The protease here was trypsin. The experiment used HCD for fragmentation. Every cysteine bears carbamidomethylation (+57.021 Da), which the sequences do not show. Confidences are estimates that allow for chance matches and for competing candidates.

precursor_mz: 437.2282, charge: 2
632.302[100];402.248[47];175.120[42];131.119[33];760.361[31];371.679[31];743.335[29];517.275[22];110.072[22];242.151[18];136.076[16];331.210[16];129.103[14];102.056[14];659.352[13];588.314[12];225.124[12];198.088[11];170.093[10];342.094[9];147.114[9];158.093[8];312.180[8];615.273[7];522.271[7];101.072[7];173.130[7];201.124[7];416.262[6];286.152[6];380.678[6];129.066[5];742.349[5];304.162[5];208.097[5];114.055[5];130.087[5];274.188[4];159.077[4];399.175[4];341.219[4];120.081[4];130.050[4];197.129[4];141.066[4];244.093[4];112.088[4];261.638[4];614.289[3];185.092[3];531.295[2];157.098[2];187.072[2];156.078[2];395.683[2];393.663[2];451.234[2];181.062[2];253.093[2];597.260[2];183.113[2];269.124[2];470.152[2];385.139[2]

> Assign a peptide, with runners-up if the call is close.
IQN(deam)DAGVR (99%)

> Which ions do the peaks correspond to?
101.072 Q immonium; 112.088 R-NH3 immonium; 129.066 AG internal; 129.103 GV-CO internal; 157.098 GV internal; 158.093 y1-NH3; 159.077 DA-CO internal; 175.120 y1; 187.072 DA internal; 225.124 b2-NH3; 242.151 b2; 244.093 QN(deam) internal; 274.188 y2; 331.210 y3; 371.679 y7-H2O^2; 402.248 y4; 517.275 y5; 614.289 y6-H2O; 615.273 y6-NH3; 632.302 y6; 742.349 y7-H2O; 743.335 y7-NH3; 760.361 y7

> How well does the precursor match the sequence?
The deviation from the calculated m/z of 437.2249 is +7.6 ppm.